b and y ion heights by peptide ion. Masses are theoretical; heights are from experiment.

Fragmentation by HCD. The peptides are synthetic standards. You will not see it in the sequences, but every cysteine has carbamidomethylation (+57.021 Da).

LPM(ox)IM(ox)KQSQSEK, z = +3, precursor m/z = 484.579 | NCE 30
1. 1094.551 (5) = y(9)
2. 981.467 (5) = y(8)
3. 834.432 (8) = y(7)
4. 706.337 (14) = y(6)
5. 669.823 (100) = y(11)^2
6. 621.297 (38) = y(10)^2
7. 618.299 (4) = b(5)
8. 578.278 (30) = y(5)
9. 547.779 (15) = y(9)^2
10. 491.246 (11) = y(4)
11. 417.719 (1) = y(7)^2
12. 363.187 (11) = y(3)
13. 358.180 (8) = b(3)
14. 276.155 (3) = y(2)
15. 211.144 (7) = b(2)
16. 147.113 (18) = y(1)

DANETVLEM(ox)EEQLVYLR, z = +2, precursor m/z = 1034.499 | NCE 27
1. 1537.793 (5) = y(12)
2. 1518.663 (1) = b(13)
3. 1438.725 (30) = y(11)
4. 1405.579 (2) = b(12)
5. 1325.641 (30) = y(10)
6. 1277.520 (2) = b(11)
7. 1196.598 (26) = y(9)
8. 1148.478 (2) = b(10)
9. 1049.563 (17) = y(8)
10. 1019.435 (4) = b(9)
11. 941.467 (1) = y(15)^2
12. 920.520 (14) = y(7)
13. 884.445 (1) = y(14)^2
14. 872.400 (8) = b(8)
15. 819.924 (2) = y(13)^2
16. 791.477 (14) = y(6)
17. 769.400 (2) = y(12)^2
18. 743.357 (9) = b(7)
19. 719.866 (2) = y(11)^2
20. 663.419 (15) = y(5)
21. 630.273 (16) = b(6)
22. 550.335 (28) = y(4)
23. 531.205 (20) = b(5)
24. 451.266 (100) = y(3)
25. 430.157 (18) = b(4)
26. 301.114 (10) = b(3)
27. 288.203 (22) = y(2)
28. 187.071 (3) = b(2)
29. 175.119 (19) = y(1)

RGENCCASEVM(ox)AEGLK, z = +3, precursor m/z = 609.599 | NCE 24
1. 1310.492 (1) = b(11)
2. 1210.544 (5) = y(11)
3. 1163.457 (7) = b(10)
4. 1064.388 (34) = b(9)
5. 1050.514 (32) = y(10)
6. 979.477 (100) = y(9)
7. 935.346 (16) = b(8)
8. 892.444 (53) = y(8)
9. 848.314 (63) = b(7)
10. 840.842 (2) = b(15)^2
11. 784.300 (7) = b(14)^2
12. 777.277 (35) = b(6)
13. 763.402 (88) = y(7)
14. 755.790 (3) = b(13)^2
15. 691.268 (7) = b(12)^2
16. 685.791 (3) = y(12)^2
17. 664.333 (85) = y(6)
18. 655.750 (13) = b(11)^2
19. 617.246 (29) = b(5)
20. 605.776 (9) = y(11)^2
21. 582.232 (17) = b(10)^2
22. 532.698 (19) = b(9)^2
23. 525.760 (7) = y(10)^2
24. 517.298 (35) = y(5)
25. 490.242 (26) = y(9)^2
26. 468.177 (31) = b(8)^2
27. 457.215 (16) = b(4)
28. 446.726 (4) = y(8)^2
29. 446.261 (12) = y(4)
30. 424.661 (25) = b(7)^2
31. 389.142 (18) = b(6)^2
32. 382.205 (28) = y(7)^2
33. 343.172 (4) = b(3)
34. 332.670 (6) = y(6)^2
35. 317.218 (24) = y(3)
36. 309.127 (36) = b(5)^2
37. 260.197 (3) = y(2)
38. 229.111 (3) = b(4)^2
39. 147.113 (15) = y(1)

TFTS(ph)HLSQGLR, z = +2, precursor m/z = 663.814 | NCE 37
1. 810.458 (18) = y(7)
2. 673.399 (16) = y(6)
3. 560.315 (25) = y(5)
4. 489.232 (15) = y(8)^2
5. 473.283 (41) = y(4)
6. 405.733 (10) = y(7)^2
7. 350.171 (41) = b(3)
8. 345.224 (29) = y(3)
9. 288.203 (11) = y(2)
10. 249.123 (100) = b(2)
11. 175.119 (76) = y(1)

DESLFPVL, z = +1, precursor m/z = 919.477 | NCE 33
1. 689.314 (3) = b(6)
2. 592.261 (5) = b(5)
3. 475.292 (27) = y(4)
4. 445.193 (17) = b(4)
5. 332.109 (57) = b(3)
6. 328.223 (100) = y(3)
7. 245.077 (25) = b(2)
8. 231.170 (12) = y(2)

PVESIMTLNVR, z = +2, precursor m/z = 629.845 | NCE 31
1. 1161.630 (21) = y(10)
2. 1062.561 (100) = y(9)
3. 933.519 (59) = y(8)
4. 846.487 (31) = y(7)
5. 733.403 (93) = y(6)
6. 657.328 (2) = b(6)
7. 602.362 (23) = y(5)
8. 581.318 (2) = y(10)^2
9. 526.287 (5) = b(5)
10. 501.314 (7) = y(4)
11. 413.203 (23) = b(4)
12. 388.230 (5) = y(3)
13. 326.171 (30) = b(3)
14. 274.187 (2) = y(2)
15. 197.128 (49) = b(2)
16. 175.119 (9) = y(1)

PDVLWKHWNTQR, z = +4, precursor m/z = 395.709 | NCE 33
1. 969.501 (5) = y(7)
2. 841.406 (30) = y(6)
3. 704.347 (42) = y(5)
4. 634.836 (11) = y(9)^2
5. 611.319 (5) = b(5)
6. 578.294 (14) = y(8)^2
7. 531.780 (3) = b(8)^2
8. 518.268 (45) = y(4)
9. 485.254 (17) = y(7)^2
10. 438.740 (5) = b(7)^2
11. 425.239 (14) = b(4)
12. 423.560 (3) = y(9)^3
13. 421.207 (45) = y(6)^2
14. 404.225 (55) = y(3)
15. 392.870 (2) = b(9)^3
16. 312.155 (86) = b(3)
17. 303.178 (42) = y(2)
18. 213.087 (100) = b(2)
19. 202.616 (3) = y(3)^2
20. 175.119 (39) = y(1)

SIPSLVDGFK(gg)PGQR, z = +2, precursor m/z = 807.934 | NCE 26
1. 1414.744 (6) = y(12)
2. 1317.691 (2) = y(11)
3. 1230.659 (2) = y(10)
4. 1158.615 (4) = b(10)
5. 1117.575 (10) = y(9)
6. 1018.506 (15) = y(8)
7. 903.480 (10) = y(7)
8. 846.458 (2) = y(6)
9. 707.875 (100) = y(12)^2
10. 699.390 (8) = y(5)
11. 659.349 (1) = y(11)^2
12. 615.833 (1) = y(10)^2
13. 498.292 (1) = b(5)
14. 457.252 (17) = y(4)
15. 298.176 (3) = b(3)
16. 201.123 (2) = b(2)
17. 175.119 (1) = y(1)